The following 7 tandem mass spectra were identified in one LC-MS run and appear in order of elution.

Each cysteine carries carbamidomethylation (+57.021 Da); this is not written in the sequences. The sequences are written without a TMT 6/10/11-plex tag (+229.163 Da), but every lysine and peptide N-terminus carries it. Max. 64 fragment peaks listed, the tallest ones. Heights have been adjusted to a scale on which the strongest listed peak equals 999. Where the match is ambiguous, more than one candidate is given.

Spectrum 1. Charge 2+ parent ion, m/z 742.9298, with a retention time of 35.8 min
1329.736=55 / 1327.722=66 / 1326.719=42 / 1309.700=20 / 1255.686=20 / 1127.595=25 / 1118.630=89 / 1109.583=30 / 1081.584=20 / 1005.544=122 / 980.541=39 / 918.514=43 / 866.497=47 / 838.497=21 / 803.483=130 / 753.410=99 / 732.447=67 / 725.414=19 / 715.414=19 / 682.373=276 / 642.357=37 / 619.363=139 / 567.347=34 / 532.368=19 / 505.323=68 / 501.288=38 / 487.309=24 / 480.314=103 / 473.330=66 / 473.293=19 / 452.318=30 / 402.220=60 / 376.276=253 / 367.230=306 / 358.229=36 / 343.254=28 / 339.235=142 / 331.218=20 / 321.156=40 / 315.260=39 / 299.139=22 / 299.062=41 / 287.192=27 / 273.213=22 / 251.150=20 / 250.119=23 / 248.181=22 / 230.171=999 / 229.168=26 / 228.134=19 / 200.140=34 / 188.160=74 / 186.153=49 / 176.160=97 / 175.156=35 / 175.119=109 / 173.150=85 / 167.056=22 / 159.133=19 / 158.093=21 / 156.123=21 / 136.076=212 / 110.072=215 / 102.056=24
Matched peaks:
376.276 y1
505.323 y2
619.363 y3
732.447 y4
803.483 y5
918.514 y6
1005.544 y7
1118.630 y8
367.230 b1
480.314 b2
567.347 b3
682.373 b4
753.410 b5
866.497 b6
980.541 b7
1109.583 b8
487.309 y2-H2O
715.414 y4-NH3
339.235 a1
452.318 a2
725.414 a5
838.497 a6
1081.584 a8
200.140 internal IN-CO
228.134 internal IN
102.056 immonium E
110.072 immonium H
230.171 intact tag
Sequence: HLSDAINEK
ID confidence: 99%
Cleavages seen: 8 of 8

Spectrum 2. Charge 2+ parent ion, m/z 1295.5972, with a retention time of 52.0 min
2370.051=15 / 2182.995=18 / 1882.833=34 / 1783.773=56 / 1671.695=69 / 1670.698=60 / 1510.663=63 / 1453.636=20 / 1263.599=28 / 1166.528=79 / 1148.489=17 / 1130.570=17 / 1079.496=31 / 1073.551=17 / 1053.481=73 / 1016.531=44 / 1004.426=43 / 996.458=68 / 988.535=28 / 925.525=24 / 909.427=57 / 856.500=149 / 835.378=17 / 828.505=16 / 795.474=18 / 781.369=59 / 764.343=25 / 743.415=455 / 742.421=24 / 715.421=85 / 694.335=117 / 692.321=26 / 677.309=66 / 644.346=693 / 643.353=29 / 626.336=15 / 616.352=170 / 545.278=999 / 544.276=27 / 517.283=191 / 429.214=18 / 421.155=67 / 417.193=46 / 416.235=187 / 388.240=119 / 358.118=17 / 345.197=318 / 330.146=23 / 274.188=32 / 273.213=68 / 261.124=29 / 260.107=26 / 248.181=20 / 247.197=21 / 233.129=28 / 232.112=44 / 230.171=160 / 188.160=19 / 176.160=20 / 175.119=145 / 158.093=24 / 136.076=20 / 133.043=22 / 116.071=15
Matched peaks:
175.119 y1
274.188 y2
694.335 y5
781.369 y6
909.427 y7
996.458 y8
345.197 b1
416.235 b2
545.278 b3
644.346 b4
743.415 b5
856.500 b6
1016.531 b7
1073.551 b8
1130.570 b9
158.093 y1-NH3
417.193 y3-NH3
677.309 y5-NH3
764.343 y6-NH3
1079.496 y9-CH4SO
1166.528 y10-CH4SO
1453.636 y13-CH4SO
1510.663 y14-CH4SO
1670.698 y15-CH4SO
1783.773 y16-CH4SO
626.336 b4-H2O
388.240 a2
517.283 a3
616.352 a4
715.421 a5
828.505 a6
988.535 a7
1263.599 precursor-CH4SO 2+
232.112 internal CV-CO
233.129 internal PY-CO
260.107 internal CV
261.124 internal PY
421.155 internal PYC
133.043 immonium C(cam)
136.076 immonium Y
230.171 intact tag
1671.695 y15-CH4SO isotope
Sequence: DAEVVLCGGTESM(+15.99)SQSPYCVR
ID confidence: 99%
Cleavages seen: 15 of 20

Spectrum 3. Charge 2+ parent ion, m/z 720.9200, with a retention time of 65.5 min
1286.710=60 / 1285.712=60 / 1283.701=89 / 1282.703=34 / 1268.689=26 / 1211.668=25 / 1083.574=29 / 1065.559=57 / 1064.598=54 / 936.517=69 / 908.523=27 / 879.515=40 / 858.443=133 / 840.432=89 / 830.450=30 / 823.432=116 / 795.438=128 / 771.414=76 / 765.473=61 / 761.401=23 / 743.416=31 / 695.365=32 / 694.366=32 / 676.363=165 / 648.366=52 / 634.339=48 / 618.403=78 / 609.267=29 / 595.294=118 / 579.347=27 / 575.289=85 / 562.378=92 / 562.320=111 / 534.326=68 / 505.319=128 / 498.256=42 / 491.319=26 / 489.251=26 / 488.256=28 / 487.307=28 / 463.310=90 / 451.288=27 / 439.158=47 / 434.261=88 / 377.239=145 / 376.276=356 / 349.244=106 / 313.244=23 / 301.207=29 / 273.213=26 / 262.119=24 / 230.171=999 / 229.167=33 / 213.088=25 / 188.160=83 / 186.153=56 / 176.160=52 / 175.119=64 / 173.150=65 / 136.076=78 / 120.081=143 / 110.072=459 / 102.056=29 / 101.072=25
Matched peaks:
376.276 y1
505.319 y2
618.403 y3
765.473 y4
879.515 y5
1064.598 y7
377.239 b1
434.261 b2
562.320 b3
676.363 b4
823.432 b5
936.517 b6
1065.559 b7
487.307 y2-H2O
349.244 a1
534.326 a3
648.366 a4
795.438 a5
908.523 a6
101.072 immonium Q
102.056 immonium E
120.081 immonium F
230.171 intact tag
Sequence: FGQNFLEK
ID confidence: 99%
Cleavages seen: 7 of 7

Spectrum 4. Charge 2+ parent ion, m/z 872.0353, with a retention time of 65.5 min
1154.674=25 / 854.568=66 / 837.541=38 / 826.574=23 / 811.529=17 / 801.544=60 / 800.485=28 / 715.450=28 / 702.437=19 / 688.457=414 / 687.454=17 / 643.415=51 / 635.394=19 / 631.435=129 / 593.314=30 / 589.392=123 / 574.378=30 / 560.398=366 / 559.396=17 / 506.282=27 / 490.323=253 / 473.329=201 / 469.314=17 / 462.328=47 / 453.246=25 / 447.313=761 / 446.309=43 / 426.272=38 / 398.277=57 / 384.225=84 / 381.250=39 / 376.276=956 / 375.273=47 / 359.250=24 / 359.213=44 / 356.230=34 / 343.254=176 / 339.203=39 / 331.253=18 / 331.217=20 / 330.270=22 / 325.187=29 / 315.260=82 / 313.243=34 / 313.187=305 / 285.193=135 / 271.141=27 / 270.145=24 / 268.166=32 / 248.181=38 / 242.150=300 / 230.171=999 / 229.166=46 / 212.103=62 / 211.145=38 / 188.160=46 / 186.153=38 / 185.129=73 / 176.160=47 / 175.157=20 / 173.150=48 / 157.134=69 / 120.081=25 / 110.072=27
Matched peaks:
376.276 y1
473.329 y2
574.378 y3
702.437 y4
1154.674 y8
343.254 b1
490.323 b2
589.392 b3
800.485 b5
359.250 y1-NH3
315.260 a1
462.328 a2
325.187 internal PNI
453.246 internal PNIQ
120.081 immonium F
230.171 intact tag
Sequence: LFVPNIQQTPK
ID confidence: 99%
Cleavages seen: 8 of 10

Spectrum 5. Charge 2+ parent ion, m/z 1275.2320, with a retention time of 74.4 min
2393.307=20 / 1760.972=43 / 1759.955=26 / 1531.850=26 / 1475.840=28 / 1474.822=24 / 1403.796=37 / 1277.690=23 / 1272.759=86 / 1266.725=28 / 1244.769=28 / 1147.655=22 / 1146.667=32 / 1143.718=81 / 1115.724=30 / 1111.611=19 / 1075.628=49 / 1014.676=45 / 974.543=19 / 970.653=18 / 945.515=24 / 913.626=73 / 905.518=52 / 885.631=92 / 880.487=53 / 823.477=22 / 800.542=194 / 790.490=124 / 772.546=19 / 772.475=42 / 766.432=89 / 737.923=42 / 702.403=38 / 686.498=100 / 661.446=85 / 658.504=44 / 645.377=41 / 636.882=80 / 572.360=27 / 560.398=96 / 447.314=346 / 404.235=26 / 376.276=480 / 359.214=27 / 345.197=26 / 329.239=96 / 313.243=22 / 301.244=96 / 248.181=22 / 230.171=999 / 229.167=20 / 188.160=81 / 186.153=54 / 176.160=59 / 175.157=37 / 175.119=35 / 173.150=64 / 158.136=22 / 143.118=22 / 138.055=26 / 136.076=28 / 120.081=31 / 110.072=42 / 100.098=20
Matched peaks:
376.276 y1
447.314 y2
560.398 y3
661.446 y4
790.490 y5
905.518 y6
1075.628 y8
1146.667 y9
1277.690 y10
329.239 b1
686.498 b2
800.542 b3
913.626 b4
1014.676 b5
1143.718 b6
1272.759 b7
1403.796 b8
702.403 b8 2+
737.923 b9 2+
1531.850 b10
766.432 b10 2+
1759.955 b12
880.487 b12 2+
772.475 y5-H2O
301.244 a1
658.504 a2
772.546 a3
885.631 a4
1115.724 a6
1244.769 a7
1266.725 precursor-NH3 2+
230.171 intact tag
1760.972 b12 isotope
Sequence: VKNLTEEMAGLDETIAK
ID confidence: 99%
Cleavages seen: 16 of 16

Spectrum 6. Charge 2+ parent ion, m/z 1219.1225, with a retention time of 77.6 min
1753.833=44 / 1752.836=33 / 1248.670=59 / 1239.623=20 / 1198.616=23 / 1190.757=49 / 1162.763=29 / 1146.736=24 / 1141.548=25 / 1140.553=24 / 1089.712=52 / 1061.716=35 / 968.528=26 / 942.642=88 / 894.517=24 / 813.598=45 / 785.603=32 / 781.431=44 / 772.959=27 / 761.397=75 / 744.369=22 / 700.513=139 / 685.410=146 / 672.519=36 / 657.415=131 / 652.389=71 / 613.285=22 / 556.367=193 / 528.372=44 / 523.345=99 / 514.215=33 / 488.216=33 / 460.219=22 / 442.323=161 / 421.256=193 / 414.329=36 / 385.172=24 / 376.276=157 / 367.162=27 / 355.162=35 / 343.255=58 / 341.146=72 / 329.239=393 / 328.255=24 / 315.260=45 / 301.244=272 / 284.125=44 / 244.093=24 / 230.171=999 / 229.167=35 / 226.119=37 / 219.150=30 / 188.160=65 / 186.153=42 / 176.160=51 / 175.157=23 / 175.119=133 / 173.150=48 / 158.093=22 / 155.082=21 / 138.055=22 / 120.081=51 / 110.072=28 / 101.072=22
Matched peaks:
175.119 y1
421.256 y3
761.397 y6
1140.553 y9
1239.623 y10
1752.836 y15
329.239 b1
442.323 b2
556.367 b3
685.410 b4
968.528 b7
1198.616 b9
158.093 y1-NH3
744.369 y6-NH3
301.244 a1
414.329 a2
528.372 a3
657.415 a4
284.125 internal EPG
341.146 internal NEP
385.172 internal PGET
488.216 internal PQDF
514.215 internal PGETE
613.285 internal PGETEV
101.072 immonium Q
120.081 immonium F
230.171 intact tag
1141.548 y9 isotope
1753.833 y15 isotope
Sequence: VINEPGETEVFMTPQDFVR
ID confidence: 99%
Cleavages seen: 10 of 18

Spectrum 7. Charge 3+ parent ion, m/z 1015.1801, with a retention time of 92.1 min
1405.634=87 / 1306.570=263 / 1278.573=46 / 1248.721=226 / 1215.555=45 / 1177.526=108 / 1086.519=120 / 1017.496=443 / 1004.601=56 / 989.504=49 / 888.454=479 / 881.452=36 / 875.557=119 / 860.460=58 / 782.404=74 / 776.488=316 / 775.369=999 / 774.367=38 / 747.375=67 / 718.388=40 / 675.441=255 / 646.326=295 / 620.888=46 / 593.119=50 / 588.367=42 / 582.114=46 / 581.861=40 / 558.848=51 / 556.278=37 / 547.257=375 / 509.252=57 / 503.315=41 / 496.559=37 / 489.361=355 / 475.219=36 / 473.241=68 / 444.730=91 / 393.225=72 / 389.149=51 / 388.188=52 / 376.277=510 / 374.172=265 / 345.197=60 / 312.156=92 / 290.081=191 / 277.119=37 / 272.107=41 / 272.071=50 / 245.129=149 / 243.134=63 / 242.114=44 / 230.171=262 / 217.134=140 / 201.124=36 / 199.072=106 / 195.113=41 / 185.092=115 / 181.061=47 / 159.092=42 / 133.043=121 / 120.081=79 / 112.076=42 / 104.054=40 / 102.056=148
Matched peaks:
376.277 y1
489.361 y2
675.441 y3
776.488 y4
875.557 y5
1004.601 y6
1248.721 y8
345.197 b1
547.257 b3
646.326 b4
775.369 b5
888.454 b6
1017.496 b7
1177.526 b8
1306.570 b9
1405.634 b10
747.375 a5
860.460 a6
989.504 a7
1278.573 a9
201.124 internal VT
217.134 internal PF-CO
243.134 internal EL
245.129 internal PF
272.071 internal EC-H2O
277.119 internal FE
290.081 internal EC
374.172 internal PFE
389.149 internal CEV
473.241 internal PFEV
475.219 internal TPFE
102.056 immonium E
104.054 immonium M
120.081 immonium F
133.043 immonium C(cam)
159.092 immonium W
230.171 intact tag
Sequence: DSDVELECEVMGTTPFEVTWLK
ID confidence: 99%
Cleavages seen: 16 of 21

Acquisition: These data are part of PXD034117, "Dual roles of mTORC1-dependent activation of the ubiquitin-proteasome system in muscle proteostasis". Material from Mus musculus was analysed. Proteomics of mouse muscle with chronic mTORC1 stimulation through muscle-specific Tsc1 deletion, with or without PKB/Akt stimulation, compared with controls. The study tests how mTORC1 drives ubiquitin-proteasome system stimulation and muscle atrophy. Recorded for this sample: material: skeletal muscle. Protease used: trypsin. Mass spectrometer used: Q Exactive HF.